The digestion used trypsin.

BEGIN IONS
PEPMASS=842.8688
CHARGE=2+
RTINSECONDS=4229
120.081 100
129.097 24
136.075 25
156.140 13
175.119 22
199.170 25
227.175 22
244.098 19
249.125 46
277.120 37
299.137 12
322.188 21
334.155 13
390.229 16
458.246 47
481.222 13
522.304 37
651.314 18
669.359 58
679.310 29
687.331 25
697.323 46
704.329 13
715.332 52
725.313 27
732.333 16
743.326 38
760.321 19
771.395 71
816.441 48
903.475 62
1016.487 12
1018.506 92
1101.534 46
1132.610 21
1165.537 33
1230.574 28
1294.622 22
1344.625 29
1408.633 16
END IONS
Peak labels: {"120.081": "immonium F", "175.119": "y1", "249.125": "a2", "277.120": "b2", "322.188": "y2", "522.304": "y4", "816.441": "y6", "903.475": "y7", "1018.506": "y8", "1101.534": "y9-CH4SO", "1165.537": "y9", "1230.574": "y10-CH4SO", "1344.625": "y11-CH4SO", "1408.633": "y11"}
Potential peptides:
- FENEM[Oxidation]DSFFSLFR | very high
Modified residues: oxidation on M5
Molecular formula: C77H105N17O24S
Precursor error: -0.5 ppm
Share of listed intensity explained: 47%
Bonds covered: 8 of 12
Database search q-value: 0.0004
Measured neutral mass: 1683.723 Da
Stretches of unproven order: F1-E2, N3-E4, S10-L11